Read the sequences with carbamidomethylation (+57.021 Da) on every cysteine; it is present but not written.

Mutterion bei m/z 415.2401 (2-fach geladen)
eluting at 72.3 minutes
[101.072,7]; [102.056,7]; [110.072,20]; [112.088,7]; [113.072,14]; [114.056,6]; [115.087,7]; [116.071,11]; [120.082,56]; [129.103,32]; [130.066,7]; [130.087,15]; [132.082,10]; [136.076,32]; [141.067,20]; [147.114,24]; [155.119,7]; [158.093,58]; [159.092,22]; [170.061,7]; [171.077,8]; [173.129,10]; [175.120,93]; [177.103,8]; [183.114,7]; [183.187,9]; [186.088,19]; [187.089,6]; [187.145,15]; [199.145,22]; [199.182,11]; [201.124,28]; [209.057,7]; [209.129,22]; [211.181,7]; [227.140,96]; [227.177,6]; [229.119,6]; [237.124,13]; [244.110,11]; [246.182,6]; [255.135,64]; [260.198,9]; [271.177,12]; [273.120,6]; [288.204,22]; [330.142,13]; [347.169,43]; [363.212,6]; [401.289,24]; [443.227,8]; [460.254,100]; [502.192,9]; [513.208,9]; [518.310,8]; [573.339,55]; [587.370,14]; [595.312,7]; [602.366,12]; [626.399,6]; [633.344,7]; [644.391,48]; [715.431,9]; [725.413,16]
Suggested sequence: NAGWLLR
Estimated confidence: likely
Not ruled out: NAGWLIR (unlikely)
Mass alone cannot separate the I and L versions.
Neutral mass: 828.466 Da
Interpreted peaks under the best match: y1 = 175.120, a2 = 158.093, y5 = 644.391, y3 = 401.289, y2 = 288.204, Imm-W = 159.092, b2 = 186.088, y4 = 587.370, y2-NH3 = 271.177, y6 = 715.431, Imm-R-NH3 = 112.088

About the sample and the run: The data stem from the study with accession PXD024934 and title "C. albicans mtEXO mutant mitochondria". The sample material stems from Candida albicans. Recorded for this sample: material: isolated mitochondria; extract: FASP trypsin digest. Peptides were produced with trypsin as the protease. Instrument: LTQ Orbitrap Elite (fragmentation by HCD).